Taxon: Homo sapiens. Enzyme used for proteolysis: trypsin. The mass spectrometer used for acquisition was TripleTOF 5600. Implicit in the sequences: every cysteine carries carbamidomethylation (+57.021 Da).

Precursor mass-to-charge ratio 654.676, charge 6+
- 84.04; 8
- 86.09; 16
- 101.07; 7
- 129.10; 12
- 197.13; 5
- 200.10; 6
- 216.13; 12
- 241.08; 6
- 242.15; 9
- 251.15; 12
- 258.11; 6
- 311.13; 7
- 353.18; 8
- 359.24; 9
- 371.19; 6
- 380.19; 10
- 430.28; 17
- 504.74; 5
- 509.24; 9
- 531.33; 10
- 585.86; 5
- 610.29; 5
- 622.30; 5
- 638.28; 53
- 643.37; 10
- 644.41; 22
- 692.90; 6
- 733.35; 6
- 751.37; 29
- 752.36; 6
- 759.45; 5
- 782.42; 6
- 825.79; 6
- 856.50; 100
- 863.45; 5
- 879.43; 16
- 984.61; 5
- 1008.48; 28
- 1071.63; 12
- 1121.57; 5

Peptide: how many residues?
Peptide length = 34 residues.

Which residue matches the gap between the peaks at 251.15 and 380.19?
Here the gap is 129.04, a match for glutamate (E) with its residue mass of 129.04.

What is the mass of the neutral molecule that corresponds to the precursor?
3922.012 Da, i.e. (m/z − 1.00728) × 6.

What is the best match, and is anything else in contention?
LHEEEIQELQAQIQEQHVQIDVDVSKPDLTAALR
Confidence in the match: near certain

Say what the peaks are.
{"y8": 856.50, "b5": 638.28, "b6": 751.37, "b8": 1008.48, "y6": 644.41, "y4": 430.28, "b7": 879.43, "immonium L/I": 86.09, "b2": 251.15, "y10": 1071.63, "b3": 380.19, "y5": 531.33, "y12^2": 643.37, "y3": 359.24, "b4": 509.24, "y22^3": 825.79, "internal EIQ": 371.19, "b6-H2O": 733.35, "y13^2": 692.90, "b8^2": 504.74, "y11^2": 585.86, "y9": 984.61, "a5": 610.29, "y7": 759.45, "b9": 1121.57}

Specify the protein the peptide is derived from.
Vimentin (VIM, P08670), residues 237 to 270.

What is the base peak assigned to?
Peak m/z 856.50 -> y8: the last 8 residues (PDLTAALR), charge 1+.

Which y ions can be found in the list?
y3, y4, y5, y6, y7, y8, y9, y10, y11, y12, y13 and y22.

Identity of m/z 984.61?
The ion y9 accounts for m/z 984.61: the last 9 residues (KPDLTAALR), charge 1+.